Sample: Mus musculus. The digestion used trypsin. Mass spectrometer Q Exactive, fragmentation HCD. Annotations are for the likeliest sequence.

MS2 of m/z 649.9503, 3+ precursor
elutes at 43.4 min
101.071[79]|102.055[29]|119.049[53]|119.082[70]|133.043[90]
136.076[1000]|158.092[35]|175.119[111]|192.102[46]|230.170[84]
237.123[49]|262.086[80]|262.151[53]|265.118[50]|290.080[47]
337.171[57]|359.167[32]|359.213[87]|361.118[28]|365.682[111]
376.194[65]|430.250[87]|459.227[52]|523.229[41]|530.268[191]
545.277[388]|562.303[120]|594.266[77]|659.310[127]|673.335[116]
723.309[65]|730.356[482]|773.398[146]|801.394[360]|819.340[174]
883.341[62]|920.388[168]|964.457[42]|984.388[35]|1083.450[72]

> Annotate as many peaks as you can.
175.119: y1 | 262.151: y2 | 376.194: y3 | 523.229: y4 | 594.266: y5 | 723.309: y6 | 883.341: y7 | 984.388: y8 | 359.213: b1 | 430.250: b2 | 545.277: b3 | 673.335: b4 | 730.356: b5 | 801.394: b6 | 964.457: b7 | 158.092: y1-NH3 | 359.167: y3-NH3 | 459.227: y4-CH4SO | 530.268: y5-CH4SO | 659.310: y6-CH4SO | 819.340: y7-CH4SO | 920.388: y8-CH4SO | 1083.450: y9-CH4SO | 773.398: a6 | 237.123: internal-YT-CO | 262.086: internal-TC(cam) | 265.118: internal-YT | 290.080: internal-C(cam)E | 361.118: internal-C(cam)EA | 101.071: imm(Q) | 102.055: imm(E) | 133.043: imm(C(cam)) | 136.076: imm(Y) | 230.170: intact tag

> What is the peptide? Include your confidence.
(tmt)-EADQGAYTC(cam)EAM(ox)NSR
How sure: 99%
Could also be: none in contention

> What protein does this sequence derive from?
Basement membrane-specific heparan sulfate proteoglycan core protein (Hspg2, Q05793), residues 471 to 485.

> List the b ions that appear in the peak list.
b1, b2, b3, b4, b5, b6 and b7.

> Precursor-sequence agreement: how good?
Expected m/z 649.9507; deviation -0.5 ppm.